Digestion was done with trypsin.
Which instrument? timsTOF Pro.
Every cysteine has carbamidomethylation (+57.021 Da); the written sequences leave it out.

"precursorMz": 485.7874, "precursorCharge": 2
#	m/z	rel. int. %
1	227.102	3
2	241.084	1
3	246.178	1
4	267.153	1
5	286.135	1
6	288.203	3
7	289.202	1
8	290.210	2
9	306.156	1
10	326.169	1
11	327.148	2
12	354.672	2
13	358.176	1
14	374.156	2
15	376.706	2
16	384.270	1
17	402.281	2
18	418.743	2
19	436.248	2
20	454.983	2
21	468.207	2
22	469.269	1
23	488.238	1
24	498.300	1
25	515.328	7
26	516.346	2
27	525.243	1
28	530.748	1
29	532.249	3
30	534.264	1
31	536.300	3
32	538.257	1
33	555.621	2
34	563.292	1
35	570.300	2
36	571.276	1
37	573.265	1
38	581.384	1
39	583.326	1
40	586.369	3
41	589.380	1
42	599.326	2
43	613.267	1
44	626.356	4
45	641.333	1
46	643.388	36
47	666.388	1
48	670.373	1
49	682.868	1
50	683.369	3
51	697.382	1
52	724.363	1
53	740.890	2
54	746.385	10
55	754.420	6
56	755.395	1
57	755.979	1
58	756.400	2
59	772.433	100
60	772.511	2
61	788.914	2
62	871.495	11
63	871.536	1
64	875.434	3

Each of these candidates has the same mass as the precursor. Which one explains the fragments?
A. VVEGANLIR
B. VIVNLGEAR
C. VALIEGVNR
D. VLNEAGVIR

Choice A (VVEGANLIR).

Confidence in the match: near certain
Explained peaks:
* 288.203 = y2
* 436.248 = y8²⁺
* 498.300 = y4-NH3
* 515.328 = y4
* 586.369 = y5
* 626.356 = y6-NH3
* 643.388 = y6
* 683.369 = b7
* 754.420 = y7-H2O
* 755.395 = y7-NH3
* 772.433 = y7
* 871.495 = y8